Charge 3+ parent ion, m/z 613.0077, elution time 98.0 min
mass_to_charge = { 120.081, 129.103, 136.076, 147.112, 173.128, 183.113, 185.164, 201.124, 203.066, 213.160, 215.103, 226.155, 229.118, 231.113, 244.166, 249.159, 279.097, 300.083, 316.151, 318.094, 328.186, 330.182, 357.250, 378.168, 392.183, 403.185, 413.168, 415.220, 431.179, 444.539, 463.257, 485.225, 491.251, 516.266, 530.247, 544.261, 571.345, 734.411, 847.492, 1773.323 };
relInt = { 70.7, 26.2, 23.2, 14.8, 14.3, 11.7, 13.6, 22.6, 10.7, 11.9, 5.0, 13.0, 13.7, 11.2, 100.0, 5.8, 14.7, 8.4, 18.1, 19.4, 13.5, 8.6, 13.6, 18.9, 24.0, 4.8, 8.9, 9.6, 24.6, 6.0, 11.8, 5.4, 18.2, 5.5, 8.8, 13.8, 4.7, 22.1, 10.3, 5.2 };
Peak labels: 147.112 is y1+, 244.166 is y2+, 357.250 is y3+, 571.345 is y5+, 734.411 is y6+, 847.492 is y7+, 229.118 is b2+, 316.151 is b3+, 431.179 is b4+, 544.261 is b5+, 129.103 is y1-H2O+, 226.155 is y2-H2O+, 413.168 is b4-H2O+, 201.124 is a2+, 403.185 is a4+, 516.266 is a5+, 185.164 is int LV-CO, 203.066 is int DS, 213.160 is int LV, 215.103 is int DV, 279.097 is int YD, 300.083 is int DSD-H2O, 318.094 is int DSD, 328.186 is int DLV, 378.168 is int YDV, 392.183 is int LYD, 415.220 is int SDLV, 491.251 is int VLYD, 120.081 is Imm-F, 136.076 is Imm-Y
Putative peptide: LDSDLVFTVLYDVLPK [99%]
Modifications: none; Elemental formula: C87H137N17O26; Calculated monoisotopic mass: 1835.9921 Da; Error: +5.0 ppm; Explained intensity: 87%; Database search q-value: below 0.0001; Protein match: Trigger factor (tig, A0AA87TGH7)

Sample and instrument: The digesting enzyme was trypsin. The experiment used Q Exactive as its mass spectrometer.